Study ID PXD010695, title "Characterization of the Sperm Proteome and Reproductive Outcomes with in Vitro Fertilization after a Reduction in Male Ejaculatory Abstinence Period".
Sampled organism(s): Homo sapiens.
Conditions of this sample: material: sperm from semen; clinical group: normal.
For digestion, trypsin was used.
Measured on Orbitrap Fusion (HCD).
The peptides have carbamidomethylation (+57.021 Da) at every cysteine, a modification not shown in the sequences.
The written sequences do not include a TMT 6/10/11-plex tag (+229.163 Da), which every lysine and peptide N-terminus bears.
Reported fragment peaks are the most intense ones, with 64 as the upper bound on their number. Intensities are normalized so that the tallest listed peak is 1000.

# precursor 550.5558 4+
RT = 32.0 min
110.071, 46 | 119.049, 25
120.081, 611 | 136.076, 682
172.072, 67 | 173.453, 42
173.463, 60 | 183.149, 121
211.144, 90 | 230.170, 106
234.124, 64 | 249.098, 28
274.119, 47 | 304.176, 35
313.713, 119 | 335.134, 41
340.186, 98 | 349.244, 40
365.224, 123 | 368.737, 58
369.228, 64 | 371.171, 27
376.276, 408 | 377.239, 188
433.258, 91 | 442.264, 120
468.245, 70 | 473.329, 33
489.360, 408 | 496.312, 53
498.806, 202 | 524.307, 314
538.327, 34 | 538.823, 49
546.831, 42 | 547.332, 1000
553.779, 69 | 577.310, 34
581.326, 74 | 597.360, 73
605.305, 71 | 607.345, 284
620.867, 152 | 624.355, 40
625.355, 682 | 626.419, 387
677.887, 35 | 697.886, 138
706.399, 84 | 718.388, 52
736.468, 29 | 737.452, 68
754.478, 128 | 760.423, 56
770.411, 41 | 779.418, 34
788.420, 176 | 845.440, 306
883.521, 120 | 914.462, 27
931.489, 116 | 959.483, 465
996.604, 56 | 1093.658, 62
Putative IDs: {"FFTYGNFPLEQHLK": "almost certain, 99%"}
PTMs: only the fixed ones
Chemical formula: C101[13C]8H157N21[15N]2O25
Error: +0.5 ppm
Intensity explained: 93%
Bonds covered: 13 of 13
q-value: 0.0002
Source protein: Presequence protease, mitochondrial (PITRM1, Q5JRX3)
Location: 265-278
Neutral mass: 2198.194 Da
What each peak is: 110.07 (imm(H)) | 120.08 (imm(F)) | 136.08 (imm(Y)) | 172.07 (int. GN) | 183.15 (int. PL-CO) | 211.14 (int. PL) | 230.17 (cleaved tag) | 313.71 (y3^2) | 335.13 (int. YGN) | 340.19 (int. PLE) | 349.24 (a1) | 365.22 (y7^3) | 369.23 (y4-NH3^2) | 376.28 (y1) | 377.24 (b1) | 433.26 (y5-H2O^2) | 442.26 (y5^2) | 468.25 (int. PLEQ) | 489.36 (y2) | 496.31 (a2) | 498.81 (y6^2) | 524.31 (b2) | 538.33 (y7-H2O^2) | 538.82 (y7-NH3^2) | 547.33 (y7^2) | 597.36 (a3) | 605.31 (int. PLEQH) | 607.35 (b3-H2O) | 620.87 (y8^2) | 625.36 (b3) | 626.42 (y3) | 677.89 (y9^2) | 697.89 (y10-NH3^2) | 706.40 (y10^2) | 718.39 (int. PLEQHL) | 736.47 (y4-H2O) | 737.45 (y4-NH3) | 754.48 (y4) | 760.42 (a4) | 770.41 (b4-H2O) | 779.42 (y11-NH3^2) | 788.42 (b4) | 845.44 (b5) | 883.52 (y5) | 931.49 (a6) | 959.48 (b6) | 996.60 (y6) | 1093.66 (y7)